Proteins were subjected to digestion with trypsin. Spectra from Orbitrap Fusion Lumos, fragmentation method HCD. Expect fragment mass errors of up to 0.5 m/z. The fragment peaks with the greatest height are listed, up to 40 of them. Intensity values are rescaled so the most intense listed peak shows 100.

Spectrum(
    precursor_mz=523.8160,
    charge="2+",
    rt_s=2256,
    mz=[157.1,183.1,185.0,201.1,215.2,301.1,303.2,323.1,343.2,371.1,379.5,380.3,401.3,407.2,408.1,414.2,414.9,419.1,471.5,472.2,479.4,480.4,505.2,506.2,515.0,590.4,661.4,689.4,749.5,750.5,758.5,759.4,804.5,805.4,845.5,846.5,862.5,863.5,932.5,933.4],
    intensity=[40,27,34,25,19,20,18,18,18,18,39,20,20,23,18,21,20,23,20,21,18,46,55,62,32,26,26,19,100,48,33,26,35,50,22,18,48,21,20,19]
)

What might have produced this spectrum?
SPITQIFLK [95%]

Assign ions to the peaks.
{"157.1": "a_2", "185.0": "b_2", "407.2": "y_3", "480.4": "y_8++", "515.0": "precursor-H2O++", "749.5": "y_6", "750.5": "y_6 M+1", "845.5": "y_7-NH3", "862.5": "y_7", "863.5": "y_7 M+1"}

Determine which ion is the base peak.
m/z 749.5 is due to y_6, that is, the last 6 residues (TQIFLK), charge 1+.